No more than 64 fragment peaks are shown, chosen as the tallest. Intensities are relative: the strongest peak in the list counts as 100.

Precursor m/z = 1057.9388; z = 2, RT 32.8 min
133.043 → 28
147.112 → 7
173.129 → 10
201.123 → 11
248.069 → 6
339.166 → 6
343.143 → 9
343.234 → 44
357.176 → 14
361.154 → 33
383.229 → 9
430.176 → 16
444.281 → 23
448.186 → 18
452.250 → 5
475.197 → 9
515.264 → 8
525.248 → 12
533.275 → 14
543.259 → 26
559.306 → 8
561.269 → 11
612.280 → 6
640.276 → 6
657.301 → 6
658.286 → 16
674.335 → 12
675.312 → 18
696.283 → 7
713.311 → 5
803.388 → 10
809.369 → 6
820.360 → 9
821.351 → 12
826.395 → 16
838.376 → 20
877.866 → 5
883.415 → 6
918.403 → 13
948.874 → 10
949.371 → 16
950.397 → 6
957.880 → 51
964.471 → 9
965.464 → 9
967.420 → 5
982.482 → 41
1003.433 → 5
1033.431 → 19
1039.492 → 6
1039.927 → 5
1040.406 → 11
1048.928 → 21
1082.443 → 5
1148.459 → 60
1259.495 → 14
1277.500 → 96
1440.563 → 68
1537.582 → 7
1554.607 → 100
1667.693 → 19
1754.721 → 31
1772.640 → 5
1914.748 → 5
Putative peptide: SLC[Carbamidomethyl]SLNYEDDDEDDTPVK [99%]
PTMs: carbamidomethylation on C3
Chemical formula: C86H131N21O39S
Error: -0.2 ppm
Neutral mass: 2113.863 Da
Annotation: 133.043 -> imm(C(cam)) | 147.112 -> y1+ | 173.129 -> a2+ | 201.123 -> b2+ | 248.069 -> internal-C[Carbamidomethyl]S | 343.143 -> b3-H2O+ | 343.234 -> y3+ | 361.154 -> b3+ | 430.176 -> b4-H2O+ | 444.281 -> y4+ | 448.186 -> b4+ | 475.197 -> internal-C[Carbamidomethyl]SLN | 533.275 -> a5+ | 543.259 -> b5-H2O+ | 559.306 -> y5+ | 561.269 -> b5+ | 657.301 -> b6-H2O+ | 658.286 -> b6-NH3+ | 674.335 -> y6+ | 675.312 -> b6+ | 820.360 -> b7-H2O+ | 821.351 -> b7-NH3+ | 838.376 -> b7+ | 877.866 -> y15++ | 918.403 -> y8+ | 948.874 -> y16-H2O++ | 949.371 -> y16-NH3++ | 950.397 -> b8-NH3+ | 957.880 -> y16++ | 967.420 -> b8+ | 1033.431 -> y9+ | 1048.928 -> prec-H2O++ | 1082.443 -> b9+ | 1148.459 -> y10+ | 1259.495 -> y11-H2O+ | 1277.500 -> y11+ | 1440.563 -> y12+ | 1537.582 -> y13-NH3+ | 1554.607 -> y13+ | 1667.693 -> y14+ | 1754.721 -> y15+ | 1772.640 -> b15+ | 1914.748 -> y16+

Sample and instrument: Frag. method: HCD. The peptides are synthetic standards.